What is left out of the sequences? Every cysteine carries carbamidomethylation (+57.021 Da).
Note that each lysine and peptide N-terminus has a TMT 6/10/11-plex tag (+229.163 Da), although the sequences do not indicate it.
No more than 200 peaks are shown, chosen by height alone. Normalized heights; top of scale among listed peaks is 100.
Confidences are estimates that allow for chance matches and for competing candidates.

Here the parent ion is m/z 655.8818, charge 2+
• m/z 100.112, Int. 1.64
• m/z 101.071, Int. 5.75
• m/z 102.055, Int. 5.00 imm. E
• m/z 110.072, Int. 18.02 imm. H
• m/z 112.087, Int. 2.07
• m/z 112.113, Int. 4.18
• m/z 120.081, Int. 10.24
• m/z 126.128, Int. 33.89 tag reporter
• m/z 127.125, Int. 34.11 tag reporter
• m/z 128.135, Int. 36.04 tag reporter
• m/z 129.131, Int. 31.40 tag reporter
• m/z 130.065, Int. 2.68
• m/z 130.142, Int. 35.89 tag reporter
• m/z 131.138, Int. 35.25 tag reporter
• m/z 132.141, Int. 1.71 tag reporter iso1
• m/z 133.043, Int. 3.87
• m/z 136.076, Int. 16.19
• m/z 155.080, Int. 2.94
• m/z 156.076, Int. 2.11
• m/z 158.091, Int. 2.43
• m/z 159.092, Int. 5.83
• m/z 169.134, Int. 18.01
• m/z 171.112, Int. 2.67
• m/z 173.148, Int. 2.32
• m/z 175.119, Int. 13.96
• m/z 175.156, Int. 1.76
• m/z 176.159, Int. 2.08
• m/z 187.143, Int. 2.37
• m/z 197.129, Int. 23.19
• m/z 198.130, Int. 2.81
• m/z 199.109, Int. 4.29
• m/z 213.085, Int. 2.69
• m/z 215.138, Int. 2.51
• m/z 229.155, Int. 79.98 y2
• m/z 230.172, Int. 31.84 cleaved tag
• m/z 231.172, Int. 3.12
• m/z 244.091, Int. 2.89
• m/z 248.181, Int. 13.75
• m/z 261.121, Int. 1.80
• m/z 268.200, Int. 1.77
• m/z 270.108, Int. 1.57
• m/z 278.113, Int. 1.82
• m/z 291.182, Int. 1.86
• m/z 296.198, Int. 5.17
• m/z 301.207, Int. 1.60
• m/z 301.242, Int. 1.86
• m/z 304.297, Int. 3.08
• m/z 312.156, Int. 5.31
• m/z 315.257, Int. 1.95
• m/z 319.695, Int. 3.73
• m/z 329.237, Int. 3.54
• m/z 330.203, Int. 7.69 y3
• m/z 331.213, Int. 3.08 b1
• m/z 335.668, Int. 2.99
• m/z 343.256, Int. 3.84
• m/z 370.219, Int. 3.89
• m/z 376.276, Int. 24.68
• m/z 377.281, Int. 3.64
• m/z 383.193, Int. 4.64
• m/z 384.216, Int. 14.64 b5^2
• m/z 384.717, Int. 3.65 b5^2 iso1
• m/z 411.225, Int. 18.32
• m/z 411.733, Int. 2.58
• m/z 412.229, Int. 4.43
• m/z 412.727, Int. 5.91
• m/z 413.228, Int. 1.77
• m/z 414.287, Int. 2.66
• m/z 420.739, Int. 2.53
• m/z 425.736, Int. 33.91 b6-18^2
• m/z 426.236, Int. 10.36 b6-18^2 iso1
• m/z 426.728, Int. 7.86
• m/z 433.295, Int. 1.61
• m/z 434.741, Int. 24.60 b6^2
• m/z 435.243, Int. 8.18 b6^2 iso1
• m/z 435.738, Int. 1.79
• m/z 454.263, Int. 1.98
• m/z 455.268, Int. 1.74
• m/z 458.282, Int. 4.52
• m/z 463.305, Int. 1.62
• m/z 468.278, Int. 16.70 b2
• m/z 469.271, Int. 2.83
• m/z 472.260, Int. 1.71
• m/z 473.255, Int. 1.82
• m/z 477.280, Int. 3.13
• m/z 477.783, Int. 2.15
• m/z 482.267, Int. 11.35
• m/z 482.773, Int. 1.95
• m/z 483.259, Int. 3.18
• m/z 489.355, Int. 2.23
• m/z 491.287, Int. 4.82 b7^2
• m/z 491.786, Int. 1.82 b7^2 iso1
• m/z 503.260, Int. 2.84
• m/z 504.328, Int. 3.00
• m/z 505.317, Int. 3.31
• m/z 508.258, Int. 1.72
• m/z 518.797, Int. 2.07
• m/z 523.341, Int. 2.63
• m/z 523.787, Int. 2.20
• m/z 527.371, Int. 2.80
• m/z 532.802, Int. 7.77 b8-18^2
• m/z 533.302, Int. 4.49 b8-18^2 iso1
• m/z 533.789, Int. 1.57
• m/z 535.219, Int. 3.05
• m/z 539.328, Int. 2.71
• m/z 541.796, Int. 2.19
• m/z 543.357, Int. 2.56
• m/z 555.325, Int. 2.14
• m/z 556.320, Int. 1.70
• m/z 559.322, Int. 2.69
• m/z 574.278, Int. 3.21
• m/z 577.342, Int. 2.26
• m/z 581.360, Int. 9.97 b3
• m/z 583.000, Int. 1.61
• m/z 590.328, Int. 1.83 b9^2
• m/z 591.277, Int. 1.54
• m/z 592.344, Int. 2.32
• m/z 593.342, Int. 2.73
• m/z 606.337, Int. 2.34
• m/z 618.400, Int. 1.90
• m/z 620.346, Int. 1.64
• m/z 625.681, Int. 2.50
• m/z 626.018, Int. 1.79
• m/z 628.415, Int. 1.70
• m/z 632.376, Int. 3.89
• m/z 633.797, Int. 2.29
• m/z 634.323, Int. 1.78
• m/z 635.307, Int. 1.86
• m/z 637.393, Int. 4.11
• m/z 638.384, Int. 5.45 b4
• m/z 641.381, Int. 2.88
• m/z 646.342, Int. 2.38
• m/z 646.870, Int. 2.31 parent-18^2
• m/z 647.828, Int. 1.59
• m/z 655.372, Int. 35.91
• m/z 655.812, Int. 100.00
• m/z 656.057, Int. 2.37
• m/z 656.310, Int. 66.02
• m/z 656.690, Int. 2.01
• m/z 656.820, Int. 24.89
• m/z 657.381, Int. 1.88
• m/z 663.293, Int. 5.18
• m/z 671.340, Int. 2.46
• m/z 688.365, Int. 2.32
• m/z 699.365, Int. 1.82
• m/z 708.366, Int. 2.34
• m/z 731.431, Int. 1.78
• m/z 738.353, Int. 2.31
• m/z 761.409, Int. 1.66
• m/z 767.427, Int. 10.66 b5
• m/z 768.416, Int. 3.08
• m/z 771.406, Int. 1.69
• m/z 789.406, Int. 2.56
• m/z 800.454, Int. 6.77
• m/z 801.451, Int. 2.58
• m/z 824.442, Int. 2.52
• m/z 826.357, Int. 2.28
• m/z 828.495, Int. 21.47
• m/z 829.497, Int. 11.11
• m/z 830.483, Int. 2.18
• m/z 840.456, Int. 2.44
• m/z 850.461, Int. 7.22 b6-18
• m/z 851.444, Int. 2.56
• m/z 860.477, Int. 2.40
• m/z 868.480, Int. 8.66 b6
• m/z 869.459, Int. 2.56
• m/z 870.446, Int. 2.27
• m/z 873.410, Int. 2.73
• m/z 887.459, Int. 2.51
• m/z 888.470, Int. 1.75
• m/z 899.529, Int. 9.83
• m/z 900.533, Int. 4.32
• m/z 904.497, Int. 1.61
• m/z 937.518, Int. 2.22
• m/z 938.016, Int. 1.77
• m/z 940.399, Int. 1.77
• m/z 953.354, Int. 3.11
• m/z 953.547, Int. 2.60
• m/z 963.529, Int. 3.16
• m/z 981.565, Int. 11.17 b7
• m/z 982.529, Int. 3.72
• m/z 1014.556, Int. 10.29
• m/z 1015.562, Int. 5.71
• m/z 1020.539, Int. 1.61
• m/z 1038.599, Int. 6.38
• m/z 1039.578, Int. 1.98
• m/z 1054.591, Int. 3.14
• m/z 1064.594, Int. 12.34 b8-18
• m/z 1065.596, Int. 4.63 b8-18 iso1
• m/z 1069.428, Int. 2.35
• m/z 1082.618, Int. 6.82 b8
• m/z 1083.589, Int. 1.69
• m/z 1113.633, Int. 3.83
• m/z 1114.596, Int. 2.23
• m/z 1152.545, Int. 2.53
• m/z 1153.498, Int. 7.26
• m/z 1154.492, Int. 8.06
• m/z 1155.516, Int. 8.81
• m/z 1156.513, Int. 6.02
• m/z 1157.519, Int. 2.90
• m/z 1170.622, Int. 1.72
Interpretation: THLGETLTPL (0.99)
Molecular formula: C56[13C]4H100N13[15N]O18
Mass error: +3.5 ppm
Matched intensity: 40%
Backbone bonds with an ion: 9 of 9
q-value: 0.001

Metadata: The sample material stems from Rattus norvegicus. Conditions of this sample: material: adenohypophysis; multiplexed conditions: negative control and GnRH (gonadorelin) treated. Digest: trypsin. Mass spectrometer: Q Exactive HF. Fragmentation method: HCD.